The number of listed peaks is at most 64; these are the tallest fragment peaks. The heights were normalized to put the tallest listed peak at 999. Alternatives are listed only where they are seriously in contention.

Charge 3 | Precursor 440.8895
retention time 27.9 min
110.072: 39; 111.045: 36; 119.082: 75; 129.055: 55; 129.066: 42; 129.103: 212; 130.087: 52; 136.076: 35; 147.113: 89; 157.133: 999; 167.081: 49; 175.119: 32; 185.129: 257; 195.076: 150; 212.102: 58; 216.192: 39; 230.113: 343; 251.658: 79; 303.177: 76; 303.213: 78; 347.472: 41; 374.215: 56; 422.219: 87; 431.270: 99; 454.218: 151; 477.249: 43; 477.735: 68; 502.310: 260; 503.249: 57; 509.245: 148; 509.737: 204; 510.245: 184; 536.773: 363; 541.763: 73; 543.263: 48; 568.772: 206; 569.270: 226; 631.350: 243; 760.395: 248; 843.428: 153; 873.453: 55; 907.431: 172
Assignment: ALTQM[Oxidation]EEAQRK (confident, 99%)
Mods: oxidation on M5 | Molecular formula: C53H93N17O20S | Monoisotopic mass: 1319.6503 Da | Mass error: -2.8 ppm | Matched intensity: 80% | Protein match: Outer kinetochore KNL1 complex subunit ZWINT (ZWINT, O95229) | Protein positions: 117-127 | Measured neutral mass: 1319.647 Da
Explained peaks: 157.133 = a2, 536.773 = y9-64^2, 230.113 = TQ internal, 502.310 = y4, 185.129 = b2, 760.395 = y6, 631.350 = y5, 569.270 = y9^2 13C, 129.103 = y1-18, 568.772 = y9^2, 509.737 = y8-17^2, 907.431 = y7, 843.428 = y7-64, 454.218 = y7^2, 509.245 = y8-18^2, 431.270 = y3, 147.113 = y1, 422.219 = y7-64^2, 251.658 = y4^2, 303.213 = y2, 212.102 = TQ-18 internal, 130.087 = y1-17, 543.263 = b5-18

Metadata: Source species: Homo sapiens. Protease used: trypsin. The peptide ions were fragmented by HCD.